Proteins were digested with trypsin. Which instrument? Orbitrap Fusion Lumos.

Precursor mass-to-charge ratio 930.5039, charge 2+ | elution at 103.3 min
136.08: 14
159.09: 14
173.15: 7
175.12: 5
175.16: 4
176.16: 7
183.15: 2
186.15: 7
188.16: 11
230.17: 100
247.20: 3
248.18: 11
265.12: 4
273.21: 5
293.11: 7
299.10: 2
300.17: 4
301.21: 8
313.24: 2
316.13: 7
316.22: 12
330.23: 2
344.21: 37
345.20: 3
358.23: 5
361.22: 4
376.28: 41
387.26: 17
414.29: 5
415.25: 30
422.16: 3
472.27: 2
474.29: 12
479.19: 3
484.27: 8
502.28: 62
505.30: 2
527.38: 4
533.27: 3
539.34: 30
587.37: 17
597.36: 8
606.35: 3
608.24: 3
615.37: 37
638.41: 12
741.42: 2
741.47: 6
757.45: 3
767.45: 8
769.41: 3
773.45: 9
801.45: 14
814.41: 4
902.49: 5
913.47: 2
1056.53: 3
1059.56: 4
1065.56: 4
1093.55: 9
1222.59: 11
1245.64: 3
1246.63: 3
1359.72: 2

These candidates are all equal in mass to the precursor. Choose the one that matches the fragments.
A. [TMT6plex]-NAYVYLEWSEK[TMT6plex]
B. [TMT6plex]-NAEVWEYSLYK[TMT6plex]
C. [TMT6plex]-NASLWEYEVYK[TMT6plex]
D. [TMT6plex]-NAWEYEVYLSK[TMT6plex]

C, i.e. [TMT6plex]-NASLWEYEVYK[TMT6plex]. In terms of matched b and y ions, the counts are 3 for A, 4 for B, 13 for C and 3 for D.

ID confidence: confident, 99%
Fragment assignments: cleaved tag (230.17) | b3 (502.28) | y1 (376.28) | b4 (615.37) | b1 (344.21) | b2 (415.25) | y2 (539.34) | a2 (387.26) | a4 (587.37) | immonium W (159.09) | b5 (801.45) | immonium Y (136.08) | y3 (638.41) | a1 (316.22) | a3 (474.29) | b8 (1222.59) | a5 (773.45) | b7 (1093.55) | b3-H2O (484.27) | b4-H2O (597.36) | y4 (767.45) | internal-EY (293.11) | internal-WE (316.13) | a7 (1065.56) | y6 (1059.56) | internal-EY-CO (265.12) | internal-LW (300.17) | y7 13C (1246.63) | y7 (1245.64) | internal-EYE (422.16) | internal-WEYE (608.24) | internal-WEY (479.19) | b6-NH3 (913.47)